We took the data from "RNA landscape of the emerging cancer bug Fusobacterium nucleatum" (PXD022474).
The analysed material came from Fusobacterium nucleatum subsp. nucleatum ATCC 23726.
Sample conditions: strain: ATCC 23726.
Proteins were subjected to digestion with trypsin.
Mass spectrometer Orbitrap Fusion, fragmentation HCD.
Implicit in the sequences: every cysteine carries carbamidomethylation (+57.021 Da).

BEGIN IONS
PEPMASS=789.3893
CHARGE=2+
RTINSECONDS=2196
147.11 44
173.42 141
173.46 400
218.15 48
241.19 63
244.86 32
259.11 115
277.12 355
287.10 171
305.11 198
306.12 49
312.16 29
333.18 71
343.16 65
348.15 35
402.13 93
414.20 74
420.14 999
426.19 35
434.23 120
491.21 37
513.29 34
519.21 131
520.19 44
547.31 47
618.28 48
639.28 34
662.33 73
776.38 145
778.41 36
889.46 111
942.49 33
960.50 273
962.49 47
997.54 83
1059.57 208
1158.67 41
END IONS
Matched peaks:
mz,ion
147.11,y1
218.15,y2
333.18,y3
434.23,y4
547.31,y5
662.33,y6
776.38,y7
889.46,y8
960.50,y9
1059.57,y10
305.11,b2
420.14,b3
519.21,b4
618.28,b5
942.49,y9-H2O
287.10,b2-H2O
402.13,b3-H2O
277.12,a2
491.21,a4
343.16,internal IND
414.20,internal AIND
Proposed peptide: (+42.01)-DFDVVAINDLTDAK
ID confidence: 85%
Alternative assignments: -
Mods: acetylation on the N-terminus; Elemental formula: C69H108N16O26; Calculated monoisotopic mass: 1576.7621 Da; Precursor mass error: +1.3 ppm; Cleavages seen: 12 of 13; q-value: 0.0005